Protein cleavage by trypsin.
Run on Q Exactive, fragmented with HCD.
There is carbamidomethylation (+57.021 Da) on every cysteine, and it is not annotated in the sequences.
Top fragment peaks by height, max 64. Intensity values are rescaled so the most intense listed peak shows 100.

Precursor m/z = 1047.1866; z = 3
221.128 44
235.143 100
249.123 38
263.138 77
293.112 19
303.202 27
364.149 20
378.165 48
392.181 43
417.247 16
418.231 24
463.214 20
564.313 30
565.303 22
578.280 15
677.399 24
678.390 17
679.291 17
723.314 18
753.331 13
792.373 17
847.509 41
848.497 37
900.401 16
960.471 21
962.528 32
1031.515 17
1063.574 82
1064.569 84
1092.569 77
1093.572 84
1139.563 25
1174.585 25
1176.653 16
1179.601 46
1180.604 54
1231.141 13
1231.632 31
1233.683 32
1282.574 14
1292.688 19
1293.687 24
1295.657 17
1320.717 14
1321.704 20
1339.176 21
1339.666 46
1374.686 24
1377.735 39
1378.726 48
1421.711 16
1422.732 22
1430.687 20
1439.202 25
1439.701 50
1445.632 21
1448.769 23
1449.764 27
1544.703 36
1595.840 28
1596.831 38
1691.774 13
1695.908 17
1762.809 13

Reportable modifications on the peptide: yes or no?
The answer is no.

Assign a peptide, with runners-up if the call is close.
VYEASELACGEHVVFAGSGITDGLLFNGVK 0.99

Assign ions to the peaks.
235.14 (a2) | 263.14 (b2) | 293.11 (int(YE)) | 303.20 (y3) | 364.15 (int(YEA)) | 392.18 (b3) | 417.25 (y4) | 463.21 (b4) | 564.31 (y5) | 677.40 (y6) | 679.29 (b6) | 723.31 (b13 2+) | 792.37 (b7) | 847.51 (y8) | 962.53 (y9) | 1063.57 (y10) | 1064.57 (y10 13C) | 1174.59 (y23 2+) | 1176.65 (y11) | 1231.14 (y24 2+) | 1231.63 (y24 2+ 13C) | 1233.68 (y12) | 1295.66 (y25 2+) | 1320.72 (y13) | 1339.18 (y26 2+) | 1339.67 (y26 2+ 13C) | 1374.69 (y27 2+) | 1377.74 (y14) | 1430.69 (y28-NH3 2+) | 1439.20 (y28 2+) | 1439.70 (y28 2+ 13C) | 1445.63 (b13) | 1448.77 (y15) | 1449.76 (y15 13C) | 1544.70 (b14) | 1595.84 (y16) | 1596.83 (y16 13C) | 1691.77 (b15) | 1762.81 (b16)